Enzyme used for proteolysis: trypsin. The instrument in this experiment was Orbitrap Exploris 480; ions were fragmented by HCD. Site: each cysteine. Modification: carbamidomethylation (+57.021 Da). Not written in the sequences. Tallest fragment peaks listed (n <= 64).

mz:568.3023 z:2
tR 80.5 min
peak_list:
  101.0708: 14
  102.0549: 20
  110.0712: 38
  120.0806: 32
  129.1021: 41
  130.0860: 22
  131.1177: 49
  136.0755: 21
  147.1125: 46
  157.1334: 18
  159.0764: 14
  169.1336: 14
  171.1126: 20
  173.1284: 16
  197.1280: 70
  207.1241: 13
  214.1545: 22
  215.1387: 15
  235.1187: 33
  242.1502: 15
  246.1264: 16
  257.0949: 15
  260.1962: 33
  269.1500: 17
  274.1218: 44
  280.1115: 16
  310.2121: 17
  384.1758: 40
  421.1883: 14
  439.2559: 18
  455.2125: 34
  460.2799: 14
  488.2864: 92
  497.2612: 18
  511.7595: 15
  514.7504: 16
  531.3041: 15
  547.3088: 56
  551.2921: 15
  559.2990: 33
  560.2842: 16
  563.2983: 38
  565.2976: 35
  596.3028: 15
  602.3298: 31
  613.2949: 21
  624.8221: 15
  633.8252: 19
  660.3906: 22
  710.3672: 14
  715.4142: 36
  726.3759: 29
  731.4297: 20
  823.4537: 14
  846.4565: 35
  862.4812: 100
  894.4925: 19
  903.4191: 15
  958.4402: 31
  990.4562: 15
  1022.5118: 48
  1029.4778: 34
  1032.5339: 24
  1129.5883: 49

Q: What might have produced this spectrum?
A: ICFINPPFK
How sure: 0.99

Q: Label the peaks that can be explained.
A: 120.08 [immonium F]; 129.10 [y_1-H2O]; 130.09 [y_1-NH3]; 147.11 [y_1]; 246.13 [a_2]; 274.12 [b_2]; 421.19 [b_3]; 488.29 [y_4]; 511.76 [y_8++]; 559.30 [prec-H2O++]; 602.33 [y_5]; 715.41 [y_6]; 862.48 [y_7]; 1022.51 [y_8]
Probable co-eluting peptide: QLTPHPWDALSAELK [z=3] - 242.15 [b_2]; 260.20 [y_2]; 547.31 [y_5]; 660.39 [y_6]; 731.43 [y_7]; 846.46 [y_8]; 1032.53 [y_9]; 1129.59 [y_10]